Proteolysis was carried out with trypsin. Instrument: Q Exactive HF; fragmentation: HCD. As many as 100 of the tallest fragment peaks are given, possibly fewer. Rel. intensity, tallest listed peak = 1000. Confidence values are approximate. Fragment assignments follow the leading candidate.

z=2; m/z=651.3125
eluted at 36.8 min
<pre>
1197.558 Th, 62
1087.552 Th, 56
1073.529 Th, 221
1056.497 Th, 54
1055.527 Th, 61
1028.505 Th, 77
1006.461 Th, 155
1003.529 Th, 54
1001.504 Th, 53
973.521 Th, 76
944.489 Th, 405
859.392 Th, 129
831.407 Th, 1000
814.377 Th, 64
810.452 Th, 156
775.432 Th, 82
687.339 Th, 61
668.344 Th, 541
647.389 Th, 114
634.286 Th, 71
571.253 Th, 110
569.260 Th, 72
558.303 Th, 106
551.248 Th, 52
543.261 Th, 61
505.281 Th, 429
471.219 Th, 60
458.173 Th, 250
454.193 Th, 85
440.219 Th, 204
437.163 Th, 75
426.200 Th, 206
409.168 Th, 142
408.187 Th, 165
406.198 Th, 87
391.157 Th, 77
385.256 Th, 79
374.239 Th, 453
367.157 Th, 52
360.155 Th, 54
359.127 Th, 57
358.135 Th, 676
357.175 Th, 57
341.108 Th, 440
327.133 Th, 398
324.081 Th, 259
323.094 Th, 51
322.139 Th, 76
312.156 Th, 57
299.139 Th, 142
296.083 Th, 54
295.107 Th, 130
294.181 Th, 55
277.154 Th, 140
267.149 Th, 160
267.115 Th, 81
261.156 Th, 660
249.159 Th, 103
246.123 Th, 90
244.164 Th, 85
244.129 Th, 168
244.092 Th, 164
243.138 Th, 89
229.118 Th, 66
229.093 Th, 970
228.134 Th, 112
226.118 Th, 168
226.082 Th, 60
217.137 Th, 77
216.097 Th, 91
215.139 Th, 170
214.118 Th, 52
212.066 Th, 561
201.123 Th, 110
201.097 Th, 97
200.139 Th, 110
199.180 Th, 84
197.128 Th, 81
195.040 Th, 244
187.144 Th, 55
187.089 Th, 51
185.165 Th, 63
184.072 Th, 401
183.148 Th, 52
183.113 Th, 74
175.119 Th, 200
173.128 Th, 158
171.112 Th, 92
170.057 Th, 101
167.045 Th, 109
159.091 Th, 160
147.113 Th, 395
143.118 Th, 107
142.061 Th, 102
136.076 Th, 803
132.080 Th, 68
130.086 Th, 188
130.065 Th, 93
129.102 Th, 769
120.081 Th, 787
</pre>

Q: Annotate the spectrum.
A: 147.113 y1 | 261.156 y2 | 374.239 y3 | 505.281 y4 | 668.344 y5 | 831.407 y6 | 944.489 y7 | 1073.529 y8 | 229.093 b2 | 358.135 b3 | 471.219 b4 | 634.286 b5 | 129.102 y1-H2O | 130.086 y1-NH3 | 244.129 y2-NH3 | 814.377 y6-NH3 | 1055.527 y8-H2O | 1056.497 y8-NH3 | 212.066 b2-NH3 | 341.108 b3-NH3 | 454.193 b4-NH3 | 201.097 a2 | 200.139 LN-CO internal | 216.097 NE-CO internal | 226.082 NE-H2O internal | 228.134 LN internal | 244.092 NE internal | 249.159 IY-CO internal | 277.154 IY internal | 299.139 YY-CO internal | 327.133 YY internal | 357.175 NEI internal | 406.198 EIY internal | 440.219 IYY internal | 458.173 YYM internal | 569.260 EIYY internal | 136.076 immonium Y

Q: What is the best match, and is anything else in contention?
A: NNEIYYMLNK 99%

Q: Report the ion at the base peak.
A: The ion observed at m/z 831.407 is y6. It represents the last 6 residues (YYMLNK), charge 1+.

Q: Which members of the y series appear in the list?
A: y1, y2, y3, y4, y5, y6, y7 and y8.